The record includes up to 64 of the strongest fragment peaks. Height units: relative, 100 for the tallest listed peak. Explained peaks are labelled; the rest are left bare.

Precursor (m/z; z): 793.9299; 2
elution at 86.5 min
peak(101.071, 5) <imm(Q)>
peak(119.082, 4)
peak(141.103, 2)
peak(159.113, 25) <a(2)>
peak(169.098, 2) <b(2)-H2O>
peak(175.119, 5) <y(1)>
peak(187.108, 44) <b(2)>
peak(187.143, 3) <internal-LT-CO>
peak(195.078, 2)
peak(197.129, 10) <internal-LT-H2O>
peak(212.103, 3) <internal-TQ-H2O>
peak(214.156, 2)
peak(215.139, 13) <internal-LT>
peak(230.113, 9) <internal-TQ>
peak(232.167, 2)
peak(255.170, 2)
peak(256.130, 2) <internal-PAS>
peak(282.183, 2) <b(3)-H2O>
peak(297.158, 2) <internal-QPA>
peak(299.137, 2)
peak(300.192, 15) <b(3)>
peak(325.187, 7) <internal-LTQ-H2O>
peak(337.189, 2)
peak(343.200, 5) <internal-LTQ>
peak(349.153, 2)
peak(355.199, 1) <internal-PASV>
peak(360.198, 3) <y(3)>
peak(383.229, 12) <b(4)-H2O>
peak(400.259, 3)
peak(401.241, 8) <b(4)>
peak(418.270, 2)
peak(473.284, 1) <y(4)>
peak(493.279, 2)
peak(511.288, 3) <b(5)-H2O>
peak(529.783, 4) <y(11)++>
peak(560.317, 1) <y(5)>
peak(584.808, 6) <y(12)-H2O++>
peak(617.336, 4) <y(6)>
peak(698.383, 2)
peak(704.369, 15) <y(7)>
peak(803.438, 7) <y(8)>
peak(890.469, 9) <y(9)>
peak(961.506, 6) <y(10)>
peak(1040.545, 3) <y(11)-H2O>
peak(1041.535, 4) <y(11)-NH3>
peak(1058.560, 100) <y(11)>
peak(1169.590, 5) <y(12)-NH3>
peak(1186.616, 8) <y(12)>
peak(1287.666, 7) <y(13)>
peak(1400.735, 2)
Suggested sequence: SVLTQPASVSGSLGQR, probability 0.99
Formula: C66H115N21O24; Calculated monoisotopic mass: 1585.8424 Da; Precursor error: +1.8 ppm; Cleavages seen: 13 of 15; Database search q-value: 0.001; Neutral mass: 1585.845 Da; Termini: one end was not made by the enzyme; Order not fixed by the main ion series: S1-V2, G14-Q15

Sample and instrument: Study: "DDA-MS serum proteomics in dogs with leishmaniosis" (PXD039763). The sample was obtained from Canis lupus familiaris. Sample conditions: material: serum; extract: SCX elution 100 mM NH4HCO3. Proteins were cut into peptides with trypsin. Mass spectrometer used: Q Exactive.